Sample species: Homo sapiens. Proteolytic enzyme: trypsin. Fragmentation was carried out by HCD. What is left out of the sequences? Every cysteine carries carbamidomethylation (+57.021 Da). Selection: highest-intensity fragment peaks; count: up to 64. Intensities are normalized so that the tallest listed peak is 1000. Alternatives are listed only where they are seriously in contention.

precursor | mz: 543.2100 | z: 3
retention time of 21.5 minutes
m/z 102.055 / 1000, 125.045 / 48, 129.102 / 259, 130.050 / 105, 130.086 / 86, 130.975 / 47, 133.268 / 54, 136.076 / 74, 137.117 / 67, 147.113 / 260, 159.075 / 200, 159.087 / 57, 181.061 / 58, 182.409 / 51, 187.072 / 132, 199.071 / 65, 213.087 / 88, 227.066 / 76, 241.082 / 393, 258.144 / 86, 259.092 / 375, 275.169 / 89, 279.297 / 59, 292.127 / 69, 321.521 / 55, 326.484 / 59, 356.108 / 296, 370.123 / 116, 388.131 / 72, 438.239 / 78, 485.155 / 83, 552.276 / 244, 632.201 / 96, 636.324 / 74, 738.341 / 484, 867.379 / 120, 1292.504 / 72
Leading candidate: EDEEEEEGENYQK (confidence 0.90)
PTMs: none
Formula: C65H94N16O33
Calculated monoisotopic mass: 1626.6169 Da
Matched intensity: 83%
Source protein: Secretogranin-1 (CHGB, P05060)
Location: 163-175
Protein's organism: Homo sapiens
Observed mass: 1626.608 Da
Order not shown by the fragments: E1-E5, G8-E9
Explained peaks: {"a1": 102.055, "y1-H2O": 129.102, "y1-NH3": 130.086, "imm Y": 136.076, "y1": 147.113, "int(EG-CO)": 159.075, "int(EG)": 187.072, "b2-H2O": 227.066, "int(EE-H2O)": 241.082, "y2-NH3": 258.144, "int(EE)": 259.092, "y2": 275.169, "int(YQ)": 292.127, "b3-H2O": 356.108, "int(EEE-H2O)": 370.123, "int(EEE)": 388.131, "y3": 438.239, "b4-H2O": 485.155, "y4": 552.276, "b5": 632.201, "y6": 738.341, "y7": 867.379}